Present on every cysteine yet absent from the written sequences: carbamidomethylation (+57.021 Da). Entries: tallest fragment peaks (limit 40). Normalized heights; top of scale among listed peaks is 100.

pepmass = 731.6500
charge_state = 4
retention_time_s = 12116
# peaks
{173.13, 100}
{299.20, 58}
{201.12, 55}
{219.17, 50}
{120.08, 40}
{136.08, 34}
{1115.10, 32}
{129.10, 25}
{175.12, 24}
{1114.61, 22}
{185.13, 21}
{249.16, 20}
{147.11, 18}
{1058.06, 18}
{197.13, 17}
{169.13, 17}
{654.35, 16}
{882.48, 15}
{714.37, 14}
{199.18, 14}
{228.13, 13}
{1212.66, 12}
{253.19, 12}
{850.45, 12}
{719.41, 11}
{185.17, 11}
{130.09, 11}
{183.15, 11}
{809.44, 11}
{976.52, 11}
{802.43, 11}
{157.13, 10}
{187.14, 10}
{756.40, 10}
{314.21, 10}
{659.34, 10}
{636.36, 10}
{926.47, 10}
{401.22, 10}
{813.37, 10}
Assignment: TVIAN[+0.9840]PVLYLNNHIHDILYTIVQMK (prob. 55%); else TVIANPVLYLNNHIHDILYTIVQMK as its M+1 isotope (prob. 30%)
A deamidated peptide is hard to tell from a heavier isotope of the unmodified one.
Protein: DmX-like protein 2 (DMXL2, Q8TDJ6) | Residues: 2217-2241 | Taxon: Homo sapiens | Precursor neutral mass: 2922.571 Da
Fragment annotation for the first candidate: y1-H2O = 129.10; y1-NH3 = 130.09; imm(Y) = 136.08; y1 = 147.11; a2 = 173.13; b2 = 201.12; b3 = 314.21; y6 = 719.41; y7 = 882.48; y16 2+ = 976.52; y17 2+ = 1058.06; y18 2+ = 1114.61; y20 2+ = 1212.66

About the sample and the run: This sample is of Homo sapiens origin. Experimental condition: run type: fraction series; strain: HEK293; material: cells; dose: 250 µg peptide; fraction: 06. Protein cleavage by trypsin. Fragmentation = HCD.